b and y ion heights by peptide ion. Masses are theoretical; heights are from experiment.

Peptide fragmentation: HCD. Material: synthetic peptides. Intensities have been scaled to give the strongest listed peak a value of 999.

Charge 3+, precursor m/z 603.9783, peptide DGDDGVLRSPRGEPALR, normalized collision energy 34
173.06	231	b2
175.12	999	y1
228.65	77	y4²⁺
288.08	231	b3
288.20	38	y2
403.11	38	b4
448.26	154	y8²⁺
456.29	538	y4
460.13	77	b5
491.78	307	y9²⁺
584.79	115	b11²⁺
626.37	77	y11²⁺
642.36	154	y6
677.82	346	b13²⁺
761.87	307	b15²⁺
818.41	192	b16²⁺

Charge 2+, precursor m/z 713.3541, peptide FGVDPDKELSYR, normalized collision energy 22
175.12	110	y1
205.10	150	b2
304.17	160	b3
338.18	40	y2
419.19	999	b4
425.21	90	y3
504.26	599	y8²⁺
538.30	140	y4
561.77	490	y9²⁺
611.31	290	y10²⁺
631.27	150	b6
639.82	290	y11²⁺
667.34	160	y5
759.37	30	b7
795.44	230	y6
888.41	90	b8
910.46	60	y7
1001.49	40	b9
1007.52	959	y8
1122.54	160	y9
1251.59	60	b11

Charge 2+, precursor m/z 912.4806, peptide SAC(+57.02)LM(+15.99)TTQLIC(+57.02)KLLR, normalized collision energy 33
159.08	60	b2
175.12	400	y1
288.20	230	y2
319.11	789	b3
401.29	290	y3
432.19	220	b4
529.38	190	y4
689.41	589	y5
696.89	230	y11²⁺
753.43	70	y12²⁺
802.50	460	y6
833.45	240	y13²⁺
915.58	480	y7
1043.64	579	y8
1144.69	679	y9
1245.73	999	y10
1392.77	320	y11

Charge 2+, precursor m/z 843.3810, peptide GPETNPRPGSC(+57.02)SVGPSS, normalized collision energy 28
155.08	310	b2
193.08	60	y2
284.12	180	b3
290.13	789	y3
347.16	999	y4
385.17	120	b4
446.22	120	y5
499.21	160	b5
533.26	50	y6
577.26	10	b11²⁺
594.28	50	y12²⁺
596.27	30	b6
620.77	40	b12²⁺
670.31	130	b13²⁺
693.29	20	y7
698.82	180	b14²⁺
701.82	40	y14²⁺
747.34	80	b15²⁺
752.37	390	b7
790.86	240	b16²⁺
814.87	50	y16²⁺
906.44	30	b9
934.39	260	y10
993.47	50	b10
1090.49	40	y11
1153.51	70	b11
1187.55	639	y12
1240.54	150	b12
1301.59	160	y13
1339.61	739	b13
1396.63	460	b14
1402.64	110	y14
1531.68	40	y15

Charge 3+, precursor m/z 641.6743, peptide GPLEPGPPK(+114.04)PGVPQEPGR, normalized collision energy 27
155.08	160	b2
175.12	20	y1
268.17	160	b3
329.19	80	y3
342.18	310	y6²⁺
397.21	270	b4
458.24	30	y4
468.75	80	y9²⁺
494.26	70	b5
551.28	30	b6
586.29	40	y5
589.82	10	y10²⁺
620.84	50	b12²⁺
638.34	20	y11²⁺
648.34	20	b7
683.35	609	y6
686.87	380	y12²⁺
715.38	80	y13²⁺
745.39	20	b8
763.91	999	y14²⁺
782.42	10	y7
828.43	40	y15²⁺
839.44	30	y8
884.97	10	y16²⁺
936.49	320	y9
987.53	70	b9
1240.67	80	b12
1275.68	20	y11

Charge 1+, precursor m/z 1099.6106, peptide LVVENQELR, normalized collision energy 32
175.12	999	y1
213.16	220	b2
288.20	769	y2
312.23	140	b3
441.27	170	b4
545.30	170	y4
659.35	969	y5
683.37	330	b6
812.41	210	b7

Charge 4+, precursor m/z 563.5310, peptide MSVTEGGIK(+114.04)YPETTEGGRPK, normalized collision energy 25
147.11	30	y1
219.08	180	b2
322.18	20	y6²⁺
357.85	30	y10³⁺
372.70	60	y7²⁺
412.21	20	y11³⁺
419.20	20	b4
423.23	70	y8²⁺
457.29	20	y4
492.92	60	y12³⁺
509.26	20	b9²⁺
514.31	220	y5
530.61	50	y13³⁺
536.28	300	y10²⁺
549.62	40	y14³⁺
568.63	100	y15³⁺
611.64	70	y16³⁺
617.81	250	y11²⁺
639.31	50	b11²⁺
643.35	170	y6
645.33	470	y17³⁺
662.28	30	b7
678.35	500	y18³⁺
702.34	70	b19³⁺
707.36	999	y19³⁺
738.88	240	y12²⁺
744.40	90	y7
795.42	50	y13²⁺
823.93	50	y14²⁺
845.45	60	y8
852.44	290	y15²⁺
916.96	140	y16²⁺
967.48	250	y17²⁺
1071.54	50	y10
1180.57	30	b10